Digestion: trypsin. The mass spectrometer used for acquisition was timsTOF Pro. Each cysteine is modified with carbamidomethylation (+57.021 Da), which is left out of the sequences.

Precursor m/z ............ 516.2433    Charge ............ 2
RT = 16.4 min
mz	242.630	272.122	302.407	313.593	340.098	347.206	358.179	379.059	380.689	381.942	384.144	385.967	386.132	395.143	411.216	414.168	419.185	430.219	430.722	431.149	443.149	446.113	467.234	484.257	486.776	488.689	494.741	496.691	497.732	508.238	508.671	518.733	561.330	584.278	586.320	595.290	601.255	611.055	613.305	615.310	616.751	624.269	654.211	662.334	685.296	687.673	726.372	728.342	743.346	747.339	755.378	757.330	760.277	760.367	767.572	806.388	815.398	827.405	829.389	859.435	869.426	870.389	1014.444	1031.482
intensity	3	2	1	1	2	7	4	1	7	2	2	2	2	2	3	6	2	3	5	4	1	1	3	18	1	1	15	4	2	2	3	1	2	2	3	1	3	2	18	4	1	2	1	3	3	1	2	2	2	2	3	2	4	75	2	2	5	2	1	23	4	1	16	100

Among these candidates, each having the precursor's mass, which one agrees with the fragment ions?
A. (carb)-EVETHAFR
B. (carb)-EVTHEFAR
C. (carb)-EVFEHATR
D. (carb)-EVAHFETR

Candidate C.

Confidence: highly likely, 85%
Matched peaks: 242.630 is y4²⁺ | 272.122 is b2 | 347.206 is y3 | 380.689 is y6²⁺ | 419.185 is b3 | 430.219 is y7²⁺ | 467.234 is y4-NH3 | 484.257 is y4 | 595.290 is y5-H2O | 613.305 is y5 | 685.296 is b5 | 743.346 is y6-NH3 | 760.367 is y6 | 859.435 is y7 | 1031.482 is p